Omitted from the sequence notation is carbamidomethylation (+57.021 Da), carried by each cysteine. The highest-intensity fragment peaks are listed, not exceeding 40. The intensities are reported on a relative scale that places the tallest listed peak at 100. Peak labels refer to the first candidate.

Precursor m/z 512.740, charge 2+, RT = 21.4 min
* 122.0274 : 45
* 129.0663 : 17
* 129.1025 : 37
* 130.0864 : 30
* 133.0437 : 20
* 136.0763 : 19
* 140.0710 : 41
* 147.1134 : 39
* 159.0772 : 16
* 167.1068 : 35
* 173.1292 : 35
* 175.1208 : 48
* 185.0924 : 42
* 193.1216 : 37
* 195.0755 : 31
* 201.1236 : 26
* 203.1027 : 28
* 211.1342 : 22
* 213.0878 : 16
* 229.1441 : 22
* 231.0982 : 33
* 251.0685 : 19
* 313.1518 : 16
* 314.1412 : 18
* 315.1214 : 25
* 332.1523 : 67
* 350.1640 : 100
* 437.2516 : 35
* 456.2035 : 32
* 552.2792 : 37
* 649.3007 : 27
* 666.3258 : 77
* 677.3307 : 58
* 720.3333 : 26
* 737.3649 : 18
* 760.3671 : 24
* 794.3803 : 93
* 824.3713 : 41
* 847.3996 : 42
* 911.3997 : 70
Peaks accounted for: y1 +R (175.12), y3 +YV (437.25), y4 +D (552.28), y5 +N (666.33), y6 +A (737.36), y7 +G (794.38), b2 +ET (231.10), y5-NH3 (649.30), y6-NH3 (720.33), b2-H2O (213.09), a2 (203.10), immonium Y (136.08)
Candidates, best first:
  ETGANDYVR: 99%
Modifications: none
Monoisotopic mass: 1023.4621 Da
Matched intensity: 31%
Bonds covered: 6 of 8
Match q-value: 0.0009
Organism: Aspergillus oryzae
Cleavage: one end was not made by the enzyme
Order not shown by the fragments: E1-T2, Y7-V8

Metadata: The study covers Lathyrus oleraceus and Aspergillus oryzae RIB40. Conditions of this sample: material: aqueous extract of colonized pea; time: 7 days; medium: whole yellow pea (solid-state fermentation). Peptides were generated by digestion with trypsin. The data come from Orbitrap Exploris 480.